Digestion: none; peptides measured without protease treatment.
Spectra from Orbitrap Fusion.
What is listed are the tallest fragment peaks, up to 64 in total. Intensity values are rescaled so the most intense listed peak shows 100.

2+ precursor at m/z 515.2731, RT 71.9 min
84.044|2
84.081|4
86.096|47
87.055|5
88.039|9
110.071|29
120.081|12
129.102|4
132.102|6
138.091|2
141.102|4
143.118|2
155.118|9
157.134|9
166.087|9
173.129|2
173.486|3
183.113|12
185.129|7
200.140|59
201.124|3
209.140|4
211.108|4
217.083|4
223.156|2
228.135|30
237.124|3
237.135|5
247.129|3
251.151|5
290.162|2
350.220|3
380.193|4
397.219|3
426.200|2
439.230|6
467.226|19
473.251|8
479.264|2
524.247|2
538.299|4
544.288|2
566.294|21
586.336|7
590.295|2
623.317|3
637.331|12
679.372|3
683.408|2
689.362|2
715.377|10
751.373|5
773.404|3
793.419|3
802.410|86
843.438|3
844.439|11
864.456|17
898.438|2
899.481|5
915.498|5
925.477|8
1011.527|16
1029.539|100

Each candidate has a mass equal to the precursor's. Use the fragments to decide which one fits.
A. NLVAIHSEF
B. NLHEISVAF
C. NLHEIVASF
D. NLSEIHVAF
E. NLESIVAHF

D = NLSEIHVAF. Matching b and y ions: 5 for A, 8 for B, 5 for C, 11 for D and 7 for E.

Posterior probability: 99%
Ion assignments:
m/z 84.044: immonium E-18
m/z 86.096: immonium L/I
m/z 87.055: a1
m/z 110.071: immonium H
m/z 120.081: immonium F
m/z 166.087: y1
m/z 173.129: int(LS-28)
m/z 183.113: int(LS-18)
m/z 200.140: a2
m/z 201.124: int(LS)
m/z 209.140: int(HV-28)
m/z 211.108: b2-17
m/z 217.083: int(SE)
m/z 223.156: int(IH-28)
m/z 228.135: b2
m/z 237.124: y2
m/z 237.135: int(HV)
m/z 251.151: int(IH)
m/z 350.220: int(IHV)
m/z 380.193: int(EIH)
m/z 397.219: b7^2
m/z 426.200: b4-18
m/z 467.226: int(SEIH)
m/z 473.251: y4
m/z 479.264: int(EIHV)
m/z 586.336: y5
m/z 715.377: y6
m/z 793.419: b7
m/z 802.410: y7
m/z 864.456: b8
m/z 915.498: y8
m/z 1029.539: precursor